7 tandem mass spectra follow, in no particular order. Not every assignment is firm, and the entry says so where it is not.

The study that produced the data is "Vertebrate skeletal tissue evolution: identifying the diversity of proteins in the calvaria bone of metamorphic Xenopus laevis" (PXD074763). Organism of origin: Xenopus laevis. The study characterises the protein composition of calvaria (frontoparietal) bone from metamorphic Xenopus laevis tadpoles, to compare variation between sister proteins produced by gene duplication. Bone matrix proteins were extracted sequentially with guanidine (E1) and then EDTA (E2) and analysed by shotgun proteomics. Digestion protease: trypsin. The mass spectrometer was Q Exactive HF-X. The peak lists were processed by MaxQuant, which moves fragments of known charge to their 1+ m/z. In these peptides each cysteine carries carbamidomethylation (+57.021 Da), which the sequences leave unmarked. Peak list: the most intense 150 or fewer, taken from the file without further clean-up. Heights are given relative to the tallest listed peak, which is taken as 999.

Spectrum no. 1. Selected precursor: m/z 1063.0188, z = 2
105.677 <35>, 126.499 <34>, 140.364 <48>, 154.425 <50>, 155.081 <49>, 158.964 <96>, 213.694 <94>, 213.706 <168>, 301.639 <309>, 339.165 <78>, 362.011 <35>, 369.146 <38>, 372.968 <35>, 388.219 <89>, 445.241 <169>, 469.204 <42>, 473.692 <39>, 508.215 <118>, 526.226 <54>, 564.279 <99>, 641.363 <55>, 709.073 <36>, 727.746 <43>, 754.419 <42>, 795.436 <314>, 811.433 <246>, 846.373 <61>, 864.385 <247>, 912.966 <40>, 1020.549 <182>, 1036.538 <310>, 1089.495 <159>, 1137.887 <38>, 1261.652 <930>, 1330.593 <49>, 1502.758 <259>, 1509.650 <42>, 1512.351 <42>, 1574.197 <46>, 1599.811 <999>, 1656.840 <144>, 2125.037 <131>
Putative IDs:
1) GEGGPAGPP[Oxidation]GAPGAP[Oxidation]GAPGPVGPSGK 35%
2) anything else 65%
Identified fragments: 388.219 [y4]; 445.241 [y5]; 641.363 [y7]; 795.436 [y9]; 1036.538 [y12]; 1261.652 [y15]; 1502.758 [y18]; 1599.811 [y19]; 1656.840 [y20]; 912.966 [y22++]; 469.204 [b6]; 526.226 [b7]; 864.385 [b11]; 1089.495 [b14]; 1330.593 [b17]; 508.215 [b7-H2O]; 846.373 [b11-H2O]; 2125.037 [p]; 155.081 [internal GP]; 339.165 [internal AGPP[Oxidation]]

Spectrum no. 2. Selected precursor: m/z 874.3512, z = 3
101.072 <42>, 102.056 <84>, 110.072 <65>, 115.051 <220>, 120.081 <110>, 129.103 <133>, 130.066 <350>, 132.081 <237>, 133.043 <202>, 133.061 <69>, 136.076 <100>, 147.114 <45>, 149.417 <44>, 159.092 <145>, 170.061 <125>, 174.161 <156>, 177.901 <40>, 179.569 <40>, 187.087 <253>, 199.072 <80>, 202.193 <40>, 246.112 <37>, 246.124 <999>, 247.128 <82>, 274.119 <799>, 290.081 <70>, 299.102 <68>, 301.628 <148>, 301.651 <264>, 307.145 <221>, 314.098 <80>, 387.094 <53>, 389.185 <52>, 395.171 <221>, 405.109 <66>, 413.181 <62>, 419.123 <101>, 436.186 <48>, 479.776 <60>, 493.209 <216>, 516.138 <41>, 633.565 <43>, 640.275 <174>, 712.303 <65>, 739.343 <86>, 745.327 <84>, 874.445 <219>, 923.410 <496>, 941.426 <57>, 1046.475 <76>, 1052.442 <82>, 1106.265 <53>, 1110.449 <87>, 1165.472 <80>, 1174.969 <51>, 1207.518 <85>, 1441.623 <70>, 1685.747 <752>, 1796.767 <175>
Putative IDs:
1) SWEDCEEPFSFHEW[Oxidation]VFGECK 70%
2) anything else 30%
Identified fragments: 147.114 [y1]; 307.145 [y2]; 436.186 [y3]; 493.209 [y4]; 640.275 [y5]; 739.343 [y6]; 941.426 [y7]; 1207.518 [y9]; 1441.623 [y11]; 1685.747 [y13]; 1052.442 [y16++]; 274.119 [b2]; 129.103 [y1-H2O]; 923.410 [y7-H2O]; 712.303 [y11-H2O++]; 1796.767 [y14-H2O]; 1165.472 [y18-H2O++]; 246.124 [a2]; 290.081 [internal CE]; 405.109 [internal EDC]; 419.123 [internal CEE]; 745.327 [internal PFSFHE]; 102.056 [imm. E]; 110.072 [imm. H]; 120.081 [imm. F]; 133.043 [imm. C(cam)]; 159.092 [imm. W]; 247.128 [a2 13C]

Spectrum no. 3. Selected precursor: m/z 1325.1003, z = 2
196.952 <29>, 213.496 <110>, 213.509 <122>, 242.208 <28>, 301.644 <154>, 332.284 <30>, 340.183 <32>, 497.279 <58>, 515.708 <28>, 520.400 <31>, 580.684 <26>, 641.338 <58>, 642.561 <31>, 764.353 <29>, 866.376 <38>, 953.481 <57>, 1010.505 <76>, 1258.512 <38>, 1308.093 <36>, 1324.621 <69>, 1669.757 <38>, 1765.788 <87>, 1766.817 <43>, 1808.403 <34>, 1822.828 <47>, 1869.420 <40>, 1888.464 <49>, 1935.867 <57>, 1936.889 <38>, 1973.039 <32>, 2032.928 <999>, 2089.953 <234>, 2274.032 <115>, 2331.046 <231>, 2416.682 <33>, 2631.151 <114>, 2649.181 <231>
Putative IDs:
1) GFNGPSGPP[Oxidation]GPP[Oxidation]GSSGEQGPSGASGPAGPR 35%
2) anything else 65%
Identified fragments: 497.279 [y5]; 641.338 [y7]; 953.481 [y11]; 1010.505 [y12]; 1765.788 [y20]; 1822.828 [y21]; 1935.867 [y22]; 2032.928 [y23]; 2089.953 [y24]; 2274.032 [y26]; 2331.046 [y27]; 866.376 [b10-H2O]; 2649.181 [p]

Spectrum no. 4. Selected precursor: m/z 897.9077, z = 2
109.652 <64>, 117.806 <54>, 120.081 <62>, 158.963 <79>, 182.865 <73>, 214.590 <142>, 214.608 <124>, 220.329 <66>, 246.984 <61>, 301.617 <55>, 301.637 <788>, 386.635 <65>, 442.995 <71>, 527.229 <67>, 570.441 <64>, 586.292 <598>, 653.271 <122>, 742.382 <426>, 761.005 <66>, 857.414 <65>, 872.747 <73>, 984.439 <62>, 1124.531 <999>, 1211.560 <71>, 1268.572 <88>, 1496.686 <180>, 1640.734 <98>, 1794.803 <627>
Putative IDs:
1) GPSGPMGSP[Oxidation]GPN[Deamidated]GVPGEAGR 85%
2) GPSGPMGSPGP[Oxidation]N[Deamidated]GVPGEAGR 5%
These differ only in where the modification sits.
Formula: C73H115N23O28S
From protein: Collagen type I alpha 2 L homeolog isoform X1 (col1a2.L, A0A1L8FVR5)
Position in protein: 902-921
Identified fragments, assuming the first: 586.292 [y6]; 742.382 [y8]; 857.414 [y9]; 1124.531 [y12]; 1211.560 [y13]; 1268.572 [y14]; 1496.686 [y16]; 1640.734 [y18]; 527.229 [b6]; 653.271 [b8-H2O]; 1794.803 [p]

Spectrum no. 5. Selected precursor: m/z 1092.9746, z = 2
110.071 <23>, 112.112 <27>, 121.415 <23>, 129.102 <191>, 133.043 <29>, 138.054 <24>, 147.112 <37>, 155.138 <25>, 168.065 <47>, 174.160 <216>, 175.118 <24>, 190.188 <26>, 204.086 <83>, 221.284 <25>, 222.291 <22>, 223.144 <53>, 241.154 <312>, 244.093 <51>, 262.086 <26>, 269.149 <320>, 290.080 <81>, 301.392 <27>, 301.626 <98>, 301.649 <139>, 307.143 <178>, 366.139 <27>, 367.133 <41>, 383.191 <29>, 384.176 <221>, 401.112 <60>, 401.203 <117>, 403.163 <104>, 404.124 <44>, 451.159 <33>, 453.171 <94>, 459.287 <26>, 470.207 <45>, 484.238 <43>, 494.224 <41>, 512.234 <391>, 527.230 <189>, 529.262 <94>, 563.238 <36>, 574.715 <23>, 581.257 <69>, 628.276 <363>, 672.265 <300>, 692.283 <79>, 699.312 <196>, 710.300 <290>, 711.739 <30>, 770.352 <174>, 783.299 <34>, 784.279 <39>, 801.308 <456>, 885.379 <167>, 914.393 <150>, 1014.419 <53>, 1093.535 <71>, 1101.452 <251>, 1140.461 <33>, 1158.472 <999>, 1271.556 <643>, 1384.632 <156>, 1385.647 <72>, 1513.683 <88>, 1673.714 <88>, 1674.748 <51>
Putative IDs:
1) [Delta:H(2)C(2)]-ELDQCEILGSEDAATGYCK 90%
From protein: Fetuin-B (fetub.L, A0A1L8GA27)
Position in protein: 220-238
Identified fragments: 147.112 [y1]; 307.143 [y2]; 470.207 [y3]; 527.230 [y4]; 628.276 [y5]; 699.312 [y6]; 770.352 [y7]; 885.379 [y8]; 1014.419 [y9]; 1101.452 [y10]; 1158.472 [y11]; 1271.556 [y12]; 1384.632 [y13]; 1513.683 [y14]; 1673.714 [y15]; 269.149 [b2]; 384.176 [b3]; 512.234 [b4]; 672.265 [b5]; 801.308 [b6]; 914.393 [b7]; 129.102 [y1-H2O]; 1140.461 [y11-H2O]; 494.224 [b4-H2O]; 783.299 [b6-H2O]; 784.279 [b6-NH3]; 241.154 [a2]; 484.238 [a4]; 244.093 [internal DQ]; 262.086 [internal CE-CO]; 290.080 [internal CE]; 403.163 [internal CEI]; 404.124 [internal DQC]; 133.043 [imm. C(cam)]; 1385.647 [y13 13C]

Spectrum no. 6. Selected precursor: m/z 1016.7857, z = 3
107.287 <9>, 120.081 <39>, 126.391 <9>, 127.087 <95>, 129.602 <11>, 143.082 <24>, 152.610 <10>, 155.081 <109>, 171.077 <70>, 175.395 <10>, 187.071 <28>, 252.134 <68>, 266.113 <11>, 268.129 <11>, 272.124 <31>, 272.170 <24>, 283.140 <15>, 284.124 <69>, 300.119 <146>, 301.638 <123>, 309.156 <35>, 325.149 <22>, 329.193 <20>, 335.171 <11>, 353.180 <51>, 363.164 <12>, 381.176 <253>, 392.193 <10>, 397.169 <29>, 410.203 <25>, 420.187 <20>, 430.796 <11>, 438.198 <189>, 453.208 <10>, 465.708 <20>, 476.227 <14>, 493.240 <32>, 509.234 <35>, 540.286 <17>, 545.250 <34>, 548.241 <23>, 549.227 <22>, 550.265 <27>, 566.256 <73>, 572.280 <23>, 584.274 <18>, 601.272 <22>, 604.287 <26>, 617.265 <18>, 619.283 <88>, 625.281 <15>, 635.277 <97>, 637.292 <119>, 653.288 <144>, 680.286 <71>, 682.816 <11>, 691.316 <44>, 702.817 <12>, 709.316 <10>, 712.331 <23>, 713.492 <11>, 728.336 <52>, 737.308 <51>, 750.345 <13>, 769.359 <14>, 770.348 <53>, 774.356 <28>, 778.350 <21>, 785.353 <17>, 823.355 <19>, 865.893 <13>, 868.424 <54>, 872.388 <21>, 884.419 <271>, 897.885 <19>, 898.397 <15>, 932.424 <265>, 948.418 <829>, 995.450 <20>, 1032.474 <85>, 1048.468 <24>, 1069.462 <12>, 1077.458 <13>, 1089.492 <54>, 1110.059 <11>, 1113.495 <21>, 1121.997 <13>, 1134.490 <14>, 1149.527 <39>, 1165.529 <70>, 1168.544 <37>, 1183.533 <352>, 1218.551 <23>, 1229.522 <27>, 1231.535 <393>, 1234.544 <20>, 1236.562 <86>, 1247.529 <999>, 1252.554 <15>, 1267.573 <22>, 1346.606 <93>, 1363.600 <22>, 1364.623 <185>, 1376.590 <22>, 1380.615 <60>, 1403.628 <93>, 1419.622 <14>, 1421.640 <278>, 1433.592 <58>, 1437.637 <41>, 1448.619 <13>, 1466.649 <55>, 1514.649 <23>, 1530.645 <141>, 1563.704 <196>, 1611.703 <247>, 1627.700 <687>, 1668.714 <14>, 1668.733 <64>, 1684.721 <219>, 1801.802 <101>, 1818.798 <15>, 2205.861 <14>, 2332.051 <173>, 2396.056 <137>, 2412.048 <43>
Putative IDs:
1) GPP[Oxidation]GPSGSPGPQGFQGPPGEP[Oxidation]GEP[Oxidation]GSSGAM[Oxidation]GPR 45%
2) GPPGP[Oxidation]SGSPGPQGFQGPPGEP[Oxidation]GEP[Oxidation]GSSGAM[Oxidation]GPR 20%
3) anything else 35%
These differ only in where the modification sits.
Identified fragments, assuming the first: 272.170 [y2]; 329.193 [y3]; 476.227 [y4]; 604.287 [y6]; 691.316 [y7]; 778.350 [y8]; 948.418 [y10]; 1077.458 [y11]; 1134.490 [y12]; 1247.529 [y13]; 1433.592 [y15]; 1530.645 [y16]; 1627.700 [y17]; 1684.721 [y18]; 2396.056 [y25]; 155.081 [b2]; 268.129 [b3]; 325.149 [b4]; 509.234 [b6]; 566.256 [b7]; 653.288 [b8]; 750.345 [b9]; 1032.474 [b12]; 1089.492 [b13]; 1236.562 [b14]; 1364.623 [b15]; 1421.640 [b16]; 1801.802 [b20]; 540.286 [y6-CH4SO]; 884.419 [y10-CH4SO]; 465.708 [y10-H2O++]; 1183.533 [y13-CH4SO]; 1229.522 [y13-H2O]; 1466.649 [y16-CH4SO]; 1563.704 [y17-CH4SO]; 897.885 [y19-H2O++]; 2332.051 [y25-CH4SO]; 548.241 [b7-H2O]; 635.277 [b8-H2O]; 1218.551 [b14-H2O]; 1346.606 [b15-H2O]; 1403.628 [b16-H2O]; 127.087 [a2]; 995.450 [p-CH4SO+++]; 143.082 [internal P[Oxidation]G-CO]; 171.077 [internal P[Oxidation]G]; 187.071 [internal GE]; 252.134 [internal PGP]; 266.113 [internal PGE-H2O]; 283.140 [internal GPQ]; 284.124 [internal PGE]; 300.119 [internal GEP[Oxidation]]; 309.156 [internal GPPG]; 381.176 [internal PPGE]; 397.169 [internal PGEP[Oxidation]]; 120.081 [imm. F]

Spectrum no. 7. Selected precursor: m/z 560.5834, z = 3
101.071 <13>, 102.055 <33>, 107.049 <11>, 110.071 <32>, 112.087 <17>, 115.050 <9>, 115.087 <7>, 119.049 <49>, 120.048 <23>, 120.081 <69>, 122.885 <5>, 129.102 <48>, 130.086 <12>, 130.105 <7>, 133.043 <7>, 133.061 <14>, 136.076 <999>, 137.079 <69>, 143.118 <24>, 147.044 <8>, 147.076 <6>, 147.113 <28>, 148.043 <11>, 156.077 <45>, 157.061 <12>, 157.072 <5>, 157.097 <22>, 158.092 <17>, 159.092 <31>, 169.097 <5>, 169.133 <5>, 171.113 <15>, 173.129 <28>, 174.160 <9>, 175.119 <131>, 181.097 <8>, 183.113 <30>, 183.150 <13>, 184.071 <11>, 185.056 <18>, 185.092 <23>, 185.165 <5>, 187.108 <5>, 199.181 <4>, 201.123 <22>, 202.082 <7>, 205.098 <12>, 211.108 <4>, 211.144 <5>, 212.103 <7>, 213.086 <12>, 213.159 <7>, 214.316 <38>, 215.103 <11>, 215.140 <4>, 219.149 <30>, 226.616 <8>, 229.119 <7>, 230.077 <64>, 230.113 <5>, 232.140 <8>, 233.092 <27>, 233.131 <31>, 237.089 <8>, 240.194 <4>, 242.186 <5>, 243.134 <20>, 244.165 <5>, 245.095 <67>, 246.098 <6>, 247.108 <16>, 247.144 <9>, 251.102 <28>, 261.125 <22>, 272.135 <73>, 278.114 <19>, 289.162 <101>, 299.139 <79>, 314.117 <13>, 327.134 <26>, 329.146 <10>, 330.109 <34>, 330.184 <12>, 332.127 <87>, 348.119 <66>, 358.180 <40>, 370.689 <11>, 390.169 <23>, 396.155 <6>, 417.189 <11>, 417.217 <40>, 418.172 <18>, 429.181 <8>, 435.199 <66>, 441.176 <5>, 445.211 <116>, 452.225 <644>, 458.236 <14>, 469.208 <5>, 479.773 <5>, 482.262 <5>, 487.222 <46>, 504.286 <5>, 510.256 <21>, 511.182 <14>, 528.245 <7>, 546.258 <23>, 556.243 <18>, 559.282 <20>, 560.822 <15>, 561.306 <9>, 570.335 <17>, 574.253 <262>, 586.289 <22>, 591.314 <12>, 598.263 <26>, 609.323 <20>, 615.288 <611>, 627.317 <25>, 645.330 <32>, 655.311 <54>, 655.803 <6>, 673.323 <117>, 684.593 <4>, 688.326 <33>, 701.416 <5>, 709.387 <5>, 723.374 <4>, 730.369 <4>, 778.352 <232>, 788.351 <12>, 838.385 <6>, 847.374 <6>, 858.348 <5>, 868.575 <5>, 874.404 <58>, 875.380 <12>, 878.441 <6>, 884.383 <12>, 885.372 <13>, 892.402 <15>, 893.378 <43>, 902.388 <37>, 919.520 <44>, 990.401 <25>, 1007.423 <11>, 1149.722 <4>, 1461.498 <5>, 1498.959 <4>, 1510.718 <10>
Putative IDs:
1) SPM[Oxidation]IEVNN[Deamidated]YYYNR 50%
2) SPM[Oxidation]IEVN[Deamidated]NYYYNR 45%
These differ only in where the modification sits.
Identified fragments, assuming the first: 175.119 [y1]; 289.162 [y2]; 452.225 [y3]; 226.616 [y3++]; 615.288 [y4]; 778.352 [y5]; 893.378 [y6]; 1007.423 [y7]; 185.092 [b2]; 332.127 [b3]; 445.211 [b4]; 574.253 [b5]; 673.323 [b6]; 902.388 [b8]; 158.092 [y1-NH3]; 272.135 [y2-NH3]; 435.199 [y3-NH3]; 598.263 [y4-NH3]; 990.401 [y7-NH3]; 314.117 [b3-H2O]; 510.256 [b5-CH4SO]; 556.243 [b5-H2O]; 609.323 [b6-CH4SO]; 655.311 [b6-H2O]; 884.383 [b8-H2O]; 885.372 [b8-NH3]; 157.097 [a2]; 417.217 [a4]; 546.258 [a5]; 645.330 [a6]; 201.123 [internal EV-CO]; 202.082 [internal NN[Deamidated]-CO]; 211.108 [internal EV-H2O]; 215.140 [internal IE-CO]; 229.119 [internal EV]; 230.077 [internal NN[Deamidated]]; 233.131 [internal M[Oxidation]I-CO]; 243.134 [internal IE]; 245.095 [internal PM[Oxidation]]; 261.125 [internal M[Oxidation]I]; 278.114 [internal YN]; 299.139 [internal YY-CO]; 327.134 [internal YY]; 329.146 [internal VNN[Deamidated]]; 358.180 [internal PM[Oxidation]I]; 390.169 [internal M[Oxidation]IE]; 441.176 [internal YYN]; 487.222 [internal PM[Oxidation]IE]; 586.289 [internal PM[Oxidation]IEV]; 102.055 [imm. E]; 112.087 [imm. R-NH3]; 136.076 [imm. Y]; 137.079 [imm. Y 13C]; 246.098 [internal PM[Oxidation] 13C]